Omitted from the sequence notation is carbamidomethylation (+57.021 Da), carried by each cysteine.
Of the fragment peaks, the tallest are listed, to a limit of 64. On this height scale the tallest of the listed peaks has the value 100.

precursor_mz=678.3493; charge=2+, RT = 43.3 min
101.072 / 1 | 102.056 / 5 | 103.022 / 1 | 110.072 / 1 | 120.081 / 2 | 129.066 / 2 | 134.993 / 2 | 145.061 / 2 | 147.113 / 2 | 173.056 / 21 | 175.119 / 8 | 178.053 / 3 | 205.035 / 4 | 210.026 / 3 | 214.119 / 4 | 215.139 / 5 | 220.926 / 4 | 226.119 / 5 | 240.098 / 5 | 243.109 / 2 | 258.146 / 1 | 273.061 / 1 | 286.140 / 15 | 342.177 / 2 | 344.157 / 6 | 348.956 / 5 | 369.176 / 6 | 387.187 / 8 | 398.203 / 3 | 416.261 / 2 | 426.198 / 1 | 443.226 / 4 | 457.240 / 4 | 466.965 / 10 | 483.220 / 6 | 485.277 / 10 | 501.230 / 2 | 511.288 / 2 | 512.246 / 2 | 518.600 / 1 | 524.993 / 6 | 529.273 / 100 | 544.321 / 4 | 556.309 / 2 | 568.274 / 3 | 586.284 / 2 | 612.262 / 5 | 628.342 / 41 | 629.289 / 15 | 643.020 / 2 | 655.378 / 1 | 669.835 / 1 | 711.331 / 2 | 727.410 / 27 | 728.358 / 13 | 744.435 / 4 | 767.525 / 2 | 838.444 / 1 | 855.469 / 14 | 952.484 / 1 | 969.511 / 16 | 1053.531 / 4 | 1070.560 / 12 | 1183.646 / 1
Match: [Carbamyl]-EITNQVVPQER
Reliability: almost certain, 99%
Other candidates: n/a
PTMs: carbamylation on the N-terminus
Molecular formula: C56H94N18O21
Bond coverage: 8 of 10
Protein: E3 ubiquitin-protein ligase RNF216 (RNF216, Q9NWF9)
Position in protein: 187-197
Species: Homo sapiens
Order taken from the database: P8-E10
Assigned peaks: 175.119 is y1, 529.273 is y4, 628.342 is y5, 727.410 is y6, 855.469 is y7, 969.511 is y8, 1070.560 is y9, 1183.646 is y10, 173.056 is b1, 286.140 is b2, 387.187 is b3, 501.230 is b4, 629.289 is b5, 728.358 is b6, 512.246 is y4-NH3, 838.444 is y7-NH3, 952.484 is y8-NH3, 1053.531 is y9-NH3, 369.176 is b3-H2O, 483.220 is b4-H2O, 612.262 is b5-NH3, 711.331 is b6-NH3, 145.061 is a1, 258.146 is a2, 669.835 is prec-NH3 2+, 215.139 is internal IT, 226.119 is internal PQ, 243.109 is internal NQ, 342.177 is internal NQV, 344.157 is internal TNQ, 443.226 is internal TNQV, 457.240 is internal ITNQ, 101.072 is imm Q, 102.056 is imm E

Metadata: Material from Homo sapiens was analysed. Experimental condition: strain: U2OS; material: cells; method: Q Exactive HF; fraction: F1. Cleavage enzyme: trypsin. Tandem mass spectra were obtained by HCD.